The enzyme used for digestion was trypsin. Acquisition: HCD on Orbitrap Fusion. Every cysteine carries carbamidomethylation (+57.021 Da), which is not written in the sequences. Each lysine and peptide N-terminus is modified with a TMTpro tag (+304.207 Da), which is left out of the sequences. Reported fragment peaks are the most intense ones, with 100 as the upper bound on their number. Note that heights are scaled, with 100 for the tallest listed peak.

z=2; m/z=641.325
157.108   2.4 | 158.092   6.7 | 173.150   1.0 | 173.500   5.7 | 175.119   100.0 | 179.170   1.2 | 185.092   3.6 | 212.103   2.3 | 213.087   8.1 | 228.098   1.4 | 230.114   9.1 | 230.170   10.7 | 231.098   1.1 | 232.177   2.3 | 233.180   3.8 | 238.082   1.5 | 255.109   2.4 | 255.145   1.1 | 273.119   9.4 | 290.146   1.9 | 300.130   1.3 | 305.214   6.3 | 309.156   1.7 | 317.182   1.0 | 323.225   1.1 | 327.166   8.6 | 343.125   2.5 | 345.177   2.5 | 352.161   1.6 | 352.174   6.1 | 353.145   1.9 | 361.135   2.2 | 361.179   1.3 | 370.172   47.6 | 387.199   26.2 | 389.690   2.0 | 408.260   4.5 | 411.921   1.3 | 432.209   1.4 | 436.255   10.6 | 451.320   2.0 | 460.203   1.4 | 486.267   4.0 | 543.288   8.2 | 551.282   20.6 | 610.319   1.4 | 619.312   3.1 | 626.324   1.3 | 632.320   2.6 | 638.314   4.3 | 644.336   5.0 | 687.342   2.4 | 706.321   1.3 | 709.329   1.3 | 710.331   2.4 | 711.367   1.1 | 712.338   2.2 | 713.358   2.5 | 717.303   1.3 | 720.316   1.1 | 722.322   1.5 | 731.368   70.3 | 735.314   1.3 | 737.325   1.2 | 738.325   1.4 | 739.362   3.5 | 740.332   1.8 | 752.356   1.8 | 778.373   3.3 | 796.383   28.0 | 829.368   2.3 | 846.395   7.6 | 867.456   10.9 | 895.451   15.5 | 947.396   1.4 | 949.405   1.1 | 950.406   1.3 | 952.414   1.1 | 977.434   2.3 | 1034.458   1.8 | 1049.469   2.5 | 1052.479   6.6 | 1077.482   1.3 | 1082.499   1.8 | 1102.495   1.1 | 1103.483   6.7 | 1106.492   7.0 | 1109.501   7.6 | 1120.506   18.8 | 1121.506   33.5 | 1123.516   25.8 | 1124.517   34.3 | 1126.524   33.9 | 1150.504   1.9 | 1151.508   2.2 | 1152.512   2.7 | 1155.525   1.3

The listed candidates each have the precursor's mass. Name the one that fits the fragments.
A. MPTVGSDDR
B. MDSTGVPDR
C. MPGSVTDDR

Answer: B, MDSTGVPDR.

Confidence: secure
Labelled peaks:
175.12 y1
290.15 y2
387.20 y3
486.27 y4
543.29 y5
644.34 y6
731.37 y7
846.40 y8
436.26 b1
551.28 b2
638.31 b3
739.36 b4
796.38 b5
895.45 b6
157.11 y1-H2O
158.09 y1-NH3
273.12 y2-NH3
370.17 y3-NH3
626.32 y6-H2O
713.36 y7-H2O
829.37 y8-NH3
778.37 b5-H2O
408.26 a1
610.32 a3
711.37 a4
867.46 a6
632.32 precursor-H2O 2+
185.09 internal-PD-CO
213.09 internal-PD
345.18 internal-STGV
361.14 internal-DSTG
305.21 intact tag